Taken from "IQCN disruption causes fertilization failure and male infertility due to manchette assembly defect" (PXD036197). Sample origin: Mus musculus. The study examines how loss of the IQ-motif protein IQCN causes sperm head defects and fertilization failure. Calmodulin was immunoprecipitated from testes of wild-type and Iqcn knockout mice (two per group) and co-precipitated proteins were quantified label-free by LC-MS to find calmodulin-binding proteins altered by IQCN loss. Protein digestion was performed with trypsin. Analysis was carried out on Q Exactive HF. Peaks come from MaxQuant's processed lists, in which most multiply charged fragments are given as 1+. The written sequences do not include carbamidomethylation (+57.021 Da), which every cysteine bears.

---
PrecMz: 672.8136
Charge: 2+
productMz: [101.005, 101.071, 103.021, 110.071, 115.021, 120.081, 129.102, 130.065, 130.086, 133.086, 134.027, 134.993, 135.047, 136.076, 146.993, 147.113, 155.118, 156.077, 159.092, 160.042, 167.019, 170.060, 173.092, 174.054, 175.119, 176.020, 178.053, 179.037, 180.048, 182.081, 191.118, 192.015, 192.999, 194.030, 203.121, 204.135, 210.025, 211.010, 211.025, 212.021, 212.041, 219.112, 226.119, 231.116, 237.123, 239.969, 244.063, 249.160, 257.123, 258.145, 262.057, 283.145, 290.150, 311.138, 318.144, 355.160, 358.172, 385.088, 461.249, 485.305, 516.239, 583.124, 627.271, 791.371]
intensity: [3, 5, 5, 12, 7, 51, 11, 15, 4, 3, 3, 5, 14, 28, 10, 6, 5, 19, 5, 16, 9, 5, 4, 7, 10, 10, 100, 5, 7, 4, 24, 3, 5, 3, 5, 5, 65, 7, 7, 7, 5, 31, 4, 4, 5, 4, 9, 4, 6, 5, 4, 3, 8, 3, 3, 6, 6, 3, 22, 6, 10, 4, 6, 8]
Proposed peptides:
1. FAATYFQGTTTH - 99%
PTMs: none
Monoisotopic mass: 1343.6146 Da
Precursor error: -1.5 ppm
Intensity explained: 31%
Backbone bonds with an ion: 7 of 11
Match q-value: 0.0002
Measured neutral mass: 1343.613 Da
Residues the ladder does not order: F1-A2, T4-Y5, F6-Q7, G8-T9
Assigned peaks: 101.071 immonium Q, 110.071 immonium H, 120.081 immonium F, 136.076 immonium Y, 156.077 y1, 191.118 a2, 219.112 b2, 257.123 y2, 290.150 b3, 358.172 y3, 516.239 y5, 627.271 y6-NH3, 791.371 y7